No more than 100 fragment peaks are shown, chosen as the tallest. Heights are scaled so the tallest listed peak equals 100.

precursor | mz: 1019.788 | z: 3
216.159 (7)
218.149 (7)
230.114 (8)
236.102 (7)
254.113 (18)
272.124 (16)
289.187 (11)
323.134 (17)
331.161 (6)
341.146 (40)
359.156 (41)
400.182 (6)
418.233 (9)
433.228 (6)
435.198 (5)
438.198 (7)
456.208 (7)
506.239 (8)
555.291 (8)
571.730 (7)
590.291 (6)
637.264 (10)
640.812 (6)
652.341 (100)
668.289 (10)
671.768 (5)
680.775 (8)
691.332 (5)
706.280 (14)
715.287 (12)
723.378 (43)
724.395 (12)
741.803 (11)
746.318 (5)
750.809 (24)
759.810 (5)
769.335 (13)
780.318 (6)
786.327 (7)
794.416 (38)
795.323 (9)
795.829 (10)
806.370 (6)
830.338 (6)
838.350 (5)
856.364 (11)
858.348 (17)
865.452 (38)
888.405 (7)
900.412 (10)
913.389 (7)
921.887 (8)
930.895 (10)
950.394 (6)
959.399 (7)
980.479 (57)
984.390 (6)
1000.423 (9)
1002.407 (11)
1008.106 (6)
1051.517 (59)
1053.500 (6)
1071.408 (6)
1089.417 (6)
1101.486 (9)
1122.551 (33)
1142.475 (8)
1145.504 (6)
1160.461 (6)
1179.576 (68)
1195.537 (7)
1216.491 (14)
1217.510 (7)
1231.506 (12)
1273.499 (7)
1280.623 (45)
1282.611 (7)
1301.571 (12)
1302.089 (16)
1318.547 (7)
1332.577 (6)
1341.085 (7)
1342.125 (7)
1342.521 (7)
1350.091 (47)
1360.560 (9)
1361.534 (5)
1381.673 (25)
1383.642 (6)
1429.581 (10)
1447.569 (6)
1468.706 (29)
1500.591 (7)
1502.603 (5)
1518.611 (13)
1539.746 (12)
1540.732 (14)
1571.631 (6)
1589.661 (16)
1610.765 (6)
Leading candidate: SPSSPPDTSGSTDGSSAASTTGAADAAAPHEAAK
Chance of being right: 80%
Also possible: PSSSPPDTSGSTDGSSAASTTGAADAAAPHEAAK, probability 20%
Observed mass: 3056.342 Da
Interpreted peaks, taking the likeliest candidate:
218.149	y2
289.187	y3
418.233	y4
555.291	y5
652.341	y6
723.378	y7
794.416	y8
865.452	y9
433.228	y9++
980.479	y10
1051.517	y11
1122.551	y12
1179.576	y13
590.291	y13++
1280.623	y14
640.812	y14++
1381.673	y15
691.332	y15++
1468.706	y16
1539.746	y17
1610.765	y18
1195.537	y27++
1301.571	y29++
1350.091	y30++
272.124	b3
359.156	b4
456.208	b5
668.289	b7
769.335	b8
856.364	b9
913.389	b10
1000.423	b11
1101.486	b12
1216.491	b13
1273.499	b14
1360.560	b15
1447.569	b16
1518.611	b17
1589.661	b18
1341.085	y30-H2O++
254.113	b3-H2O
341.146	b4-H2O
438.198	b5-H2O
838.350	b9-H2O
1342.521	b15-H2O
1429.581	b16-H2O
1500.591	b17-H2O
1571.631	b18-H2O
331.161	a4
230.114	internal SAA
435.198	internal APHE

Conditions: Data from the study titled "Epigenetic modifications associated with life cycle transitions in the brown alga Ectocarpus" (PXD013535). The sample was sourced from Ectocarpus siliculosus. enzyme=trypsin. Fragmentation by HCD; spectra measured on Q Exactive HF-X.